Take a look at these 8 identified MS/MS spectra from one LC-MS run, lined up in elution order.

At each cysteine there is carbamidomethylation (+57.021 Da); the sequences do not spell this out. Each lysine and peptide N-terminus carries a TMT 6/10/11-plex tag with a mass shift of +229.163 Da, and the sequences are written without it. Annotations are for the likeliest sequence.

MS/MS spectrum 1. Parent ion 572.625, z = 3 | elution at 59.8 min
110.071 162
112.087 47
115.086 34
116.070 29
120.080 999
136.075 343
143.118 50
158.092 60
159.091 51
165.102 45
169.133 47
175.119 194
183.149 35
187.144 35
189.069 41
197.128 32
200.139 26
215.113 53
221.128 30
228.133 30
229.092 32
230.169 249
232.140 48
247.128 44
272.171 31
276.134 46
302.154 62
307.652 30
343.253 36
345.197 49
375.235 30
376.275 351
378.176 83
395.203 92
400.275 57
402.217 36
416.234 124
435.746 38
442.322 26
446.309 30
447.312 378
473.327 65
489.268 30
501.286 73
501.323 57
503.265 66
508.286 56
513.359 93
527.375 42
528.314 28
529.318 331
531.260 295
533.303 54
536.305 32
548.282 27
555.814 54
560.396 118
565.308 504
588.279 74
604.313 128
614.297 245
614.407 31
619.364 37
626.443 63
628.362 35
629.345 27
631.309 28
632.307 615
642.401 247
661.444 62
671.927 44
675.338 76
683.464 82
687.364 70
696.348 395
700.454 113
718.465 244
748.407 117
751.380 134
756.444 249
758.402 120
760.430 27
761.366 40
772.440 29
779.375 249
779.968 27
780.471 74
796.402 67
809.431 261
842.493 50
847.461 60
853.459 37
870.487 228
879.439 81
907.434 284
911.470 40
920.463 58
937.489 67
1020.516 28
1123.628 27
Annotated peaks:
175.119,y(1)
232.140,y(2)
395.203,y(3)
508.286,y(4)
565.308,y(5)
696.348,y(6)
809.431,y(7)
937.489,y(8)
345.197,b(1)
402.217,b(2)
531.260,b(3)
632.307,b(4)
779.375,b(5)
907.434,b(6)
1020.516,b(7)
158.092,y(1)-NH3
215.113,y(2)-NH3
378.176,y(3)-NH3
548.282,y(5)-NH3
920.463,y(8)-NH3
614.297,b(4)-H2O
761.366,b(5)-H2O
503.265,a(3)
604.313,a(4)
751.380,a(5)
879.439,a(6)
189.069,int(MG)
276.134,int(FQ)
302.154,int(LMG)
112.087,imm. R-NH3
120.080,imm. F
136.075,imm. Y
230.169,whole tag
Putative IDs:
1. DGETFQLMGLYGR, probability 0.99
Cleavages seen: 12 of 12 | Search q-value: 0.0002

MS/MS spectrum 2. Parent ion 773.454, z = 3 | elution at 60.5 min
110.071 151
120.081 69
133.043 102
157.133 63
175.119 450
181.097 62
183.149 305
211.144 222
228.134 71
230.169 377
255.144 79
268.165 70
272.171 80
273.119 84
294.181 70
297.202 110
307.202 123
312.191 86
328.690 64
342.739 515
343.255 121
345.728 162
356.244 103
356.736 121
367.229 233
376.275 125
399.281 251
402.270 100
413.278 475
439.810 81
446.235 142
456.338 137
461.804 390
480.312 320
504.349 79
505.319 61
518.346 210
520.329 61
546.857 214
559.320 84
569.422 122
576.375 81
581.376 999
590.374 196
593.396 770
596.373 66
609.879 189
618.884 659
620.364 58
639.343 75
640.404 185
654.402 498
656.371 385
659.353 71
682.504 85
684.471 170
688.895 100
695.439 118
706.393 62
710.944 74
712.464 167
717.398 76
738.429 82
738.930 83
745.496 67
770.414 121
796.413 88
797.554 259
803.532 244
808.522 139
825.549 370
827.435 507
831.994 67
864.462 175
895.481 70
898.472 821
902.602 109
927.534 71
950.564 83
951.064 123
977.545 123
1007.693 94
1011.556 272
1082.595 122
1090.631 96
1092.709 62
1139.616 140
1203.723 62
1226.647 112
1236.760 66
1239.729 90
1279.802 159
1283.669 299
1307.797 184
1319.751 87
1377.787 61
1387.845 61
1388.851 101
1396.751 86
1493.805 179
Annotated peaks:
175.119,y(1)
446.235,y(4)
559.320,y(5)
656.371,y(6)
328.690,y(6)^2+
770.414,y(7)
827.435,y(8)
898.472,y(9)
1011.556,y(10)
1082.595,y(11)
1139.616,y(12)
1226.647,y(13)
1283.669,y(14)
1396.751,y(15)
1493.805,y(16)
307.202,b(3)^2+
712.464,b(4)
356.736,b(4)^2+
825.549,b(5)
413.278,b(5)^2+
461.804,b(6)^2+
518.346,b(7)^2+
1092.709,b(8)
546.857,b(8)^2+
590.374,b(9)^2+
1236.760,b(10)
618.884,b(10)^2+
1307.797,b(11)
654.402,b(11)^2+
710.944,b(12)^2+
831.994,b(15)^2+
273.119,y(2)-NH3
639.343,y(6)-NH3
596.373,b(3)-NH3
695.439,b(4)-NH3
808.522,b(5)-NH3
609.879,b(10)-H2O^2+
684.471,a(4)
797.554,a(5)
1279.802,a(11)
183.149,int(LP-CO)
211.144,int(LP)
228.134,int(IN)
268.165,int(PLG)
230.169,whole tag
Putative IDs:
1. RINVLPLGSGAIAGNPLGVDR, probability 0.99
Cleavages seen: 16 of 20 | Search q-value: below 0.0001 | From protein: Argininosuccinate lyase (Asl, Q91YI0)

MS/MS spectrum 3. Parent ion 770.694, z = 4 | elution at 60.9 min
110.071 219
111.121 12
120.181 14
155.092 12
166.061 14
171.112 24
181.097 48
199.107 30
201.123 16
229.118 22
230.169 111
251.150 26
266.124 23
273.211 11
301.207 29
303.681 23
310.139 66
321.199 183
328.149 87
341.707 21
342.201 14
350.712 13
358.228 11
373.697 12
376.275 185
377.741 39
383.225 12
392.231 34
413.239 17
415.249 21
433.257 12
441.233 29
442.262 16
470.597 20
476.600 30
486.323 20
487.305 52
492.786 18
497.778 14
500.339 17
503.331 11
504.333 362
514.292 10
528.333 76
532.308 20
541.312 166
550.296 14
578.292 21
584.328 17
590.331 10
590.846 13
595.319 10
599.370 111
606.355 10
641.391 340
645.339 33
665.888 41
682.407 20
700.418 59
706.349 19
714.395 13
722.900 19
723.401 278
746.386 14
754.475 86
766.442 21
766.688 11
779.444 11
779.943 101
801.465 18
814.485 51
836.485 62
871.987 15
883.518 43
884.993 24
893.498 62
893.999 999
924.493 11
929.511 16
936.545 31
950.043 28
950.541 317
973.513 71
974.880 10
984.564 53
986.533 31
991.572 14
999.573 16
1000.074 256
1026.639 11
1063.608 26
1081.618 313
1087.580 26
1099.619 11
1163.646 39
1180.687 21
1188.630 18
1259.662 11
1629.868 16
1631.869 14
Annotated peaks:
376.275,y(1)
504.333,y(2)
641.391,y(3)
321.199,y(3)^2+
754.475,y(4)
377.741,y(4)^2+
883.518,y(5)
442.262,y(5)^2+
984.564,y(6)
492.786,y(6)^2+
1081.618,y(7)
541.312,y(7)^2+
1180.687,y(8)
590.846,y(8)^2+
301.207,b(1)
358.228,b(2)
415.249,b(3)
528.333,b(4)
599.370,b(5)
700.418,b(6)
801.465,b(7)
973.513,b(9)
665.888,b(10)^2+
723.401,b(11)^2+
779.943,b(12)^2+
836.485,b(13)^2+
893.999,b(14)^2+
950.541,b(15)^2+
1000.074,b(16)^2+
1163.646,b(19)^2+
486.323,y(2)-H2O
487.305,y(2)-NH3
433.257,y(5)-H2O^2+
1063.608,y(7)-H2O
532.308,y(7)-H2O^2+
682.407,b(6)-H2O
714.395,b(11)-H2O^2+
884.993,b(14)-H2O^2+
273.211,a(1)
500.339,a(4)
766.442,parent-NH3^4+
171.112,int(GL)
181.097,int(PT-H2O)
199.107,int(PT)
201.123,int(DI-CO)
229.118,int(DI)
251.150,int(IH)
266.124,int(HQ)
310.139,int(PTE-H2O)
328.149,int(PTE)
342.201,int(DIL)
441.233,int(PTEI)
578.292,int(PTEIH)
645.339,int(GDKD)
706.349,int(PTEIHQ)
110.071,imm. H
230.169,whole tag
766.688,parent-NH3^4+ M+1
Putative IDs:
1. AGGLATTGDKDILDIVPTEIHQK, probability 0.99
Cleavages seen: 21 of 22 | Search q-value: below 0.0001

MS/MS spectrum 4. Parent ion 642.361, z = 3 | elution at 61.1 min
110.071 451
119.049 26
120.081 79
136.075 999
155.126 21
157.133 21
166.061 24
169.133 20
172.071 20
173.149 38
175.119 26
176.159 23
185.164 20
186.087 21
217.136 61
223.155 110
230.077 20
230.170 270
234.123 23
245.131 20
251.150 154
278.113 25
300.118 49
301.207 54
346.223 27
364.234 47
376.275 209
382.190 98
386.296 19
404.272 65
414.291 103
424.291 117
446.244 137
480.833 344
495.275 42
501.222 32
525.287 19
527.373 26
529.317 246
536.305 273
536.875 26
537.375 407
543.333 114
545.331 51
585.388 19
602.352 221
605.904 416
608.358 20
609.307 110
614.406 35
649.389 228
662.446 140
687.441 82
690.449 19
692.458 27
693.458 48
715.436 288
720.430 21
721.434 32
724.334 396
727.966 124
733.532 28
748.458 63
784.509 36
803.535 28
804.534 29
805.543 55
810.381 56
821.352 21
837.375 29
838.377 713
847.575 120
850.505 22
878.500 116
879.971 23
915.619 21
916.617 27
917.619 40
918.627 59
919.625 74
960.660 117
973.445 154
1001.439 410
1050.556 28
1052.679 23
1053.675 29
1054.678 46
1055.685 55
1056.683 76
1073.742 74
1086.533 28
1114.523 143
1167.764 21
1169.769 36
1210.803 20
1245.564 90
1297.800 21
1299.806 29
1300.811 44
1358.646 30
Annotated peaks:
376.275,y(1)
536.305,y(2)
649.389,y(3)
748.458,y(4)
301.207,b(1)
414.291,b(2)
545.331,b(3)
602.352,b(4)
715.436,b(5)
878.500,b(6)
386.296,a(2)
687.441,a(5)
850.505,a(6)
136.075,imm. Y
230.170,whole tag
Putative IDs:
1. ALMGLYNGQVLCK, probability 0.99
Cleavages seen: 10 of 12 | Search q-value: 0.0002 | From protein: Trifunctional enzyme subunit alpha, mitochondrial (Hadha, Q8BMS1)
Probably mixed in: TDYDNYIMIHLINKK (4+), giving b(2) 446.244, b(3) 609.307, b(4) 724.334, y(2) 733.532, b(5) 838.377, y(3) 847.575, y(4) 960.660, b(6) 1001.439, y(5) 1073.742, b(7) 1114.523, y(6) 1210.803, b(8) 1245.564, b(9) 1358.646

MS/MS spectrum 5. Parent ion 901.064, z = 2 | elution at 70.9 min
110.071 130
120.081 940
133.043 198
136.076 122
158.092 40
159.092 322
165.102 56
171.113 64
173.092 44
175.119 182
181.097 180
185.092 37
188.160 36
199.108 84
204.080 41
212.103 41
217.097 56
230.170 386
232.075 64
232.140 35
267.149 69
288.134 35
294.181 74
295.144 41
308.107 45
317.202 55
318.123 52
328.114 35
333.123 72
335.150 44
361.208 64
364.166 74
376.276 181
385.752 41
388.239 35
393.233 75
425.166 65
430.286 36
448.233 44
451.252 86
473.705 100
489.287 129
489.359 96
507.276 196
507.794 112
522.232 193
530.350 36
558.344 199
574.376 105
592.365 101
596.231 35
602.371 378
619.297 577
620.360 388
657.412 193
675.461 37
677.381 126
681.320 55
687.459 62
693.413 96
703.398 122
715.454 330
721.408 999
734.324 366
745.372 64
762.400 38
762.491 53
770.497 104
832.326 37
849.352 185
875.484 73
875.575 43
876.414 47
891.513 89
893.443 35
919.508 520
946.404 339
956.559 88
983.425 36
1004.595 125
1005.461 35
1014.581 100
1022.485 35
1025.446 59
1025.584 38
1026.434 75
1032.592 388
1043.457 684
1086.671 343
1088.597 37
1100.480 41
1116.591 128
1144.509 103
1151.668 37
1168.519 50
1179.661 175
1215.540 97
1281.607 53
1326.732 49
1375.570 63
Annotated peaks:
376.276,y(1)
489.359,y(2)
675.461,y(4)
762.491,y(5)
875.575,y(6)
1086.671,y(8)
388.239,b(2)
489.287,b(3)
602.371,b(4)
715.454,b(5)
574.376,a(4)
687.459,a(5)
230.170,whole tag
Putative IDs:
1. GTTLIPNLSSVLK, probability 0.90
Cleavages seen: 9 of 12 | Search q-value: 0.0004 | From protein: Cytochrome P450 2D26 (Cyp2d26, Q8CIM7)
Probably mixed in: YNLTPTIFFCATPPDDGNLCR (3+), giving y(1) 175.119, y(2) 335.150, y(3) 448.233, b(2) 507.276, y(5) 619.297, b(3) 620.360, b(4) 721.408, y(6) 734.324, y(7) 849.352, b(6) 919.508, y(8) 946.404, b(7) 1032.592, y(9) 1043.457, y(10) 1144.509, b(8) 1179.661, y(11) 1215.540, b(9) 1326.732, y(12) 1375.570

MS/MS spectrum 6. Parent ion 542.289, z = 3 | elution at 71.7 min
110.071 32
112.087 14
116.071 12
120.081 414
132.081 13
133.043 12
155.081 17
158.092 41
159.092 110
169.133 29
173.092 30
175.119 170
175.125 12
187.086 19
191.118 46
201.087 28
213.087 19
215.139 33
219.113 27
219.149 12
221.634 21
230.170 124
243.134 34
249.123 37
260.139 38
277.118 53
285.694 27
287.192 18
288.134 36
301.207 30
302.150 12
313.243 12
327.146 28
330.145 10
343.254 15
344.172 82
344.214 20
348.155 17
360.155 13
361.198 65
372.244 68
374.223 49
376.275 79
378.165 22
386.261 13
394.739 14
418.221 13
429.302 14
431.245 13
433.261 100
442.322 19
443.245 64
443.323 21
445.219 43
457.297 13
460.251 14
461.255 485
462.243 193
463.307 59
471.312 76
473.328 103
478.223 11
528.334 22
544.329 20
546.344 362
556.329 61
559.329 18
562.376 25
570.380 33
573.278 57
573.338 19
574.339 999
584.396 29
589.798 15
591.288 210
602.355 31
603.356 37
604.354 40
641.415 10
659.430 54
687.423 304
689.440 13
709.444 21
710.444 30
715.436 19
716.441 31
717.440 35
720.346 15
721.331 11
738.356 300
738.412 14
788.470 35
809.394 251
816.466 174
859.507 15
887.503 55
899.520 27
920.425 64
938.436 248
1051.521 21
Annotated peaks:
175.119,y(1)
361.198,y(2)
462.243,y(3)
591.288,y(4)
738.356,y(5)
809.394,y(6)
938.436,y(7)
1051.521,y(8)
287.192,b(1)
374.223,b(2)
461.255,b(3)
574.339,b(4)
687.423,b(5)
816.466,b(6)
887.503,b(7)
158.092,y(1)-NH3
344.172,y(2)-NH3
445.219,y(3)-NH3
573.278,y(4)-H2O
720.346,y(5)-H2O
721.331,y(5)-NH3
920.425,y(7)-H2O
443.245,b(3)-H2O
556.329,b(4)-H2O
433.261,a(3)
546.344,a(4)
659.430,a(5)
788.470,a(6)
859.507,a(7)
173.092,int(EA-CO)
191.118,int(AF-CO)
201.087,int(EA)
215.139,int(IE-CO)
219.113,int(AF)
243.134,int(IE)
249.123,int(FE-CO)
260.139,int(TW-CO)
277.118,int(FE)
288.134,int(TW)
330.145,int(EAF-H2O)
348.155,int(EAF)
360.155,int(FET-H2O)
378.165,int(FET)
112.087,imm. R-NH3
120.081,imm. F
159.092,imm. W
230.170,whole tag
Putative IDs:
1. GSSLIEAFETWR, probability 0.99
Cleavages seen: 11 of 11 | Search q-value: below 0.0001 | From protein: Dihydropyrimidinase (Dpys, Q9EQF5)

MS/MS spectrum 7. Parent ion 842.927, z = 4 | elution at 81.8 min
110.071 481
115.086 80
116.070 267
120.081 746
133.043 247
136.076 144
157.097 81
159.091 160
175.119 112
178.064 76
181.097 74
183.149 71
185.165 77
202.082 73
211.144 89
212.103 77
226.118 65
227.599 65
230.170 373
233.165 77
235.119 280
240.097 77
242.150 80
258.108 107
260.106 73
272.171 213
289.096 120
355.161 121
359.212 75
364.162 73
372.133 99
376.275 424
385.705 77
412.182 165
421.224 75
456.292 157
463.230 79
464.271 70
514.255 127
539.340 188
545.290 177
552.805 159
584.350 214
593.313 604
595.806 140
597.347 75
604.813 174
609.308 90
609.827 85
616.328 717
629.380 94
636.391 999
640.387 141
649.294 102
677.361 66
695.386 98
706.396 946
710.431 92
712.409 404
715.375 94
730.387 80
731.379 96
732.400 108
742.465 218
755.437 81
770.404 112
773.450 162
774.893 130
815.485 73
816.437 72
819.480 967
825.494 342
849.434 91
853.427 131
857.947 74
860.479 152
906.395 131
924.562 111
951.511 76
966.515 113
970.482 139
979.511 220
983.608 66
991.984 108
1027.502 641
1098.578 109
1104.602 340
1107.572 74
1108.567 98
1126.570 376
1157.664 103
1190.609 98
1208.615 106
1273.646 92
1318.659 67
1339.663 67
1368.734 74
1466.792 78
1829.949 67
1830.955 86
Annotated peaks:
376.275,y(1)
539.340,y(2)
636.391,y(3)
773.450,y(4)
860.479,y(5)
1104.602,y(7)
552.805,y(7)^2+
609.827,y(8)^2+
731.379,y(10)^2+
774.893,y(11)^2+
991.984,y(15)^2+
359.212,b(1)
545.290,b(2)
616.328,b(3)
770.404,b(5)
970.482,b(7)
1027.502,b(8)
1126.570,b(9)
1273.646,b(10)
755.437,y(4)-H2O
1108.567,b(9)-H2O
1098.578,a(9)
226.118,int(APG)
240.097,int(GAE-H2O)
258.108,int(GAE)
355.161,int(PGAE)
412.182,int(PGAEG)
110.071,imm. H
120.081,imm. F
136.076,imm. Y
159.091,imm. W
230.170,whole tag
Putative IDs:
1. EWAPGAEGVFLTGEFSGWNPFSHPYK, probability 0.99
Cleavages seen: 18 of 25 | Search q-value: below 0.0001
Probably mixed in: AYEIICQTMQENSGLVVTLPHEVADEQVLQQALRP (5+), giving y(1) 116.070, y(2) 272.171, y(4) 456.292, b(2) 464.271, y(5) 584.350, b(3) 593.313, b(4) 706.396, y(6) 712.409, b(5) 819.480, y(7) 825.494, y(8) 924.562, b(6) 979.511, b(7) 1107.572, b(8) 1208.615, b(9) 1339.663, y(13) 1466.792, y(16) 1829.949

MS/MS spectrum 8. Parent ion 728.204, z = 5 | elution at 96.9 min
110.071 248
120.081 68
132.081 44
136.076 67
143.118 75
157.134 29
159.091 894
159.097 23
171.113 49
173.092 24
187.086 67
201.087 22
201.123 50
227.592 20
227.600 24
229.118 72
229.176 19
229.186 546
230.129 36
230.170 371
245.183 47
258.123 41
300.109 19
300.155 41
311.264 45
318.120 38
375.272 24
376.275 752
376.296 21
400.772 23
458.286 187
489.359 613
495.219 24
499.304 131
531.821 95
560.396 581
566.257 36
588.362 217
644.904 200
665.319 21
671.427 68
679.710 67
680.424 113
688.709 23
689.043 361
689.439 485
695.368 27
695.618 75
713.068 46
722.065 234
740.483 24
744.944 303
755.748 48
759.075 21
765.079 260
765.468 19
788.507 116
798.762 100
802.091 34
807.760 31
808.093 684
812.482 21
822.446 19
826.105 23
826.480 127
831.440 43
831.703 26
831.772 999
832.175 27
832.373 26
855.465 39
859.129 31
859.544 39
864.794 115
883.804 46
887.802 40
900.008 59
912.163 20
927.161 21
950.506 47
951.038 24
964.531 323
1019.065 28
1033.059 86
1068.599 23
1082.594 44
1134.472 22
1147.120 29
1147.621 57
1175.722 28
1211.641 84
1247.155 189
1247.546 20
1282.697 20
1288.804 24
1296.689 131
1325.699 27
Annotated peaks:
376.275,y(1)
489.359,y(2)
245.183,y(2)^2+
560.396,y(3)
689.439,y(4)
788.507,y(5)
859.544,y(6)
859.129,y(20)^3+
400.772,b(3)^2+
458.286,b(4)^2+
531.821,b(5)^2+
1175.722,b(6)
588.362,b(6)^2+
1288.804,b(7)
644.904,b(7)^2+
680.424,b(8)^2+
744.944,b(9)^2+
826.480,b(10)^2+
900.008,b(11)^2+
964.531,b(12)^2+
1033.059,b(13)^2+
689.043,b(13)^3+
1082.594,b(14)^2+
722.065,b(14)^3+
1147.120,b(15)^2+
765.079,b(15)^3+
1211.641,b(16)^2+
808.093,b(16)^3+
1247.155,b(17)^2+
831.772,b(17)^3+
1296.689,b(18)^2+
864.794,b(18)^3+
950.506,b(20)^3+
671.427,y(4)-H2O
143.118,int(AV-CO)
171.113,int(AV)
173.092,int(AE-CO)
201.087,int(AE)
201.123,int(VE-CO)
229.118,int(VE)
230.129,int(WA-CO)
258.123,int(WA)
300.155,int(EAV)
495.219,int(EHVE)
110.071,imm. H
120.081,imm. F
136.076,imm. Y
159.091,imm. W
230.170,whole tag
1147.621,b(15)^2+ M+1
Putative IDs:
1. KNVDFLIAEYFEHVEEAVWAVEALK, probability 0.99
Cleavages seen: 22 of 24 | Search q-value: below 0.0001 | From protein: Betaine--homocysteine S-methyltransferase 1 (Bhmt, O35490)

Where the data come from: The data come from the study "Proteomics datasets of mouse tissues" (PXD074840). The sample is from Mus musculus. Proteolysis was carried out with trypsin. Measured on Orbitrap Exploris 240 (HCD).